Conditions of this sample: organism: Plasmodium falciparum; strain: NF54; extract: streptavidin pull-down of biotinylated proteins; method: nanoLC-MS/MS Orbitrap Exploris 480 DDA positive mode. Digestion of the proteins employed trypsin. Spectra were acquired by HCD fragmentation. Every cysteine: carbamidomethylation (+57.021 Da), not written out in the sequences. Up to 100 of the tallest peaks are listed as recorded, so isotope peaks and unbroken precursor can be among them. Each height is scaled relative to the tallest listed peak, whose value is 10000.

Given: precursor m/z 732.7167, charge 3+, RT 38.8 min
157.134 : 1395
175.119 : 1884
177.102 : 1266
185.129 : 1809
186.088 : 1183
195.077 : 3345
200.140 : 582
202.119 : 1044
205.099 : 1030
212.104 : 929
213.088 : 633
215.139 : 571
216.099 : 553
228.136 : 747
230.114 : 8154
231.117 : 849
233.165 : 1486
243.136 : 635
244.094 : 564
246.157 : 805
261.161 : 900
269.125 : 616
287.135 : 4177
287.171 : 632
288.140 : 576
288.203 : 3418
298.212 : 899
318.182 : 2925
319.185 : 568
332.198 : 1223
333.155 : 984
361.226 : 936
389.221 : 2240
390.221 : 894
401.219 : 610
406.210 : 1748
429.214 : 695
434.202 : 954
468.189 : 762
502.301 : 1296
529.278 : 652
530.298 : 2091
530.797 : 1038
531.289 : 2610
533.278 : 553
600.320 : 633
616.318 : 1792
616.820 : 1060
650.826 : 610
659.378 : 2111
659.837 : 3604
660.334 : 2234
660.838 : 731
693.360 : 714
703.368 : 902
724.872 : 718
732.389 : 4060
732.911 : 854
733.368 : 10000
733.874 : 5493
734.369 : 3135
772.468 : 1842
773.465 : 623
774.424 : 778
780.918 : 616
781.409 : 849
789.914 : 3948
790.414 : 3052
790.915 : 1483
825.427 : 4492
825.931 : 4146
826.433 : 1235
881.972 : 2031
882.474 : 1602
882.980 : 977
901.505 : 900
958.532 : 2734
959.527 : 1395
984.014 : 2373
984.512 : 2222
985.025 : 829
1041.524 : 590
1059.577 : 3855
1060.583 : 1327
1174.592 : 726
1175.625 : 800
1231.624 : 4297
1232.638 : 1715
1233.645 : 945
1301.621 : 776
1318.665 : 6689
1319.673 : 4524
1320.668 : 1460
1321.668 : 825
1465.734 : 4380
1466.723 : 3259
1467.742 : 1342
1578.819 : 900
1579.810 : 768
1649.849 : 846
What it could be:
  TQGFLALFSGDTGEIKNEIR (prob. 99%)
Chemical formula: C97H154N26O32
Theoretical neutral mass: 2195.1222 Da
Error: +2.7 ppm
Matched intensity: 75%
Cleavages seen: 17 of 19
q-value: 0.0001
Neutral mass: 2195.128 Da
Order not fixed by the main ion series: T1-Q2, N17-E18
Ions assigned: b2 at 230.114; y12 at 1318.665; y12 13C at 1319.673; y15++ at 825.427; y13 at 1465.734; y11 at 1231.624; b3 at 287.135; y15++ 13C at 825.931; y14++ at 789.914; y9 at 1059.577; y12++ at 659.837; y2 at 288.203; y14++ 13C at 790.414; internal GFL at 318.182; y8 at 958.532; y4 at 531.289; y18++ at 984.014; internal GFLA at 389.221; y12++ 13C at 660.334; y18++ 13C at 984.512; y5 at 659.378; y9++ at 530.298; y16++ at 881.972; y1 at 175.119; y6 at 772.468; internal LA at 185.129; y11++ at 616.318; a4 at 406.210; y11 13C at 1232.638; y16++ 13C at 882.474; internal FL-CO at 233.165; y14++ 13C2 at 790.915; y12 13C2 at 1320.668; internal LA-CO at 157.134; y9 13C at 1060.583; internal GF-CO at 177.102; y15++ 13C2 at 826.433; internal FLA at 332.198; internal QG at 186.088; y11++ 13C at 616.820; a2 at 202.119; y9++ 13C at 530.797; internal GF at 205.099; internal QGF at 333.155; y16++ 13C2 at 882.980; b4 at 434.202; y11 13C2 at 1233.645; b2-H2O at 212.104; internal FL at 261.161; y7 at 901.505; y14 at 1578.819; internal LAL at 298.212; internal GFLA 13C at 390.221; b2 13C at 231.117; y14-NH3++ at 781.409; y15 at 1649.849; y12 13C3 at 1321.668; y12-NH3 at 1301.621; y14 13C at 1579.810; y12++ 13C2 at 660.838; y10 at 1174.592; b5-H2O at 529.278; internal EI at 243.136; b2-NH3 at 213.088; b6-H2O at 600.320; y6 13C at 773.465; b3-H2O at 269.125; y14-H2O++ at 780.918; y12-H2O++ at 650.826; b3 13C at 288.140; internal EI-CO at 215.139; internal GFL 13C at 319.185; internal NE at 244.094; internal NE-CO at 216.099